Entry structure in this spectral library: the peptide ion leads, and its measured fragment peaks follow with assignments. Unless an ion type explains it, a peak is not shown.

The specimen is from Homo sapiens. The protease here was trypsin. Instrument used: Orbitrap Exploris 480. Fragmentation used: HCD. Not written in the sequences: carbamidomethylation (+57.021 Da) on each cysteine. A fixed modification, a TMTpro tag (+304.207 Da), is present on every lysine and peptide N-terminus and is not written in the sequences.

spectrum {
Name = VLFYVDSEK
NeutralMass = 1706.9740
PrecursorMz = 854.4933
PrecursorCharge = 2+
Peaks
120.081; 178 = Imm-F
136.075; 196 = Imm-Y
305.214; 461 = cleaved tag
376.287; 424 = a1
404.282; 999 = b1
451.319; 472 = y1
489.371; 55 = a2
517.366; 602 = b2
580.361; 91 = y2
636.439; 146 = a3
664.434; 526 = b3
667.393; 585 = y3
782.419; 402 = y4
799.502; 115 = a4
827.497; 424 = b4
881.488; 313 = y5
926.565; 208 = b5
1041.592; 444 = b6
1044.551; 289 = y6
1128.623; 75 = b7
1191.619; 264 = y7
1257.666; 102 = b8
1304.704; 276 = y8
}
Match probability: 99%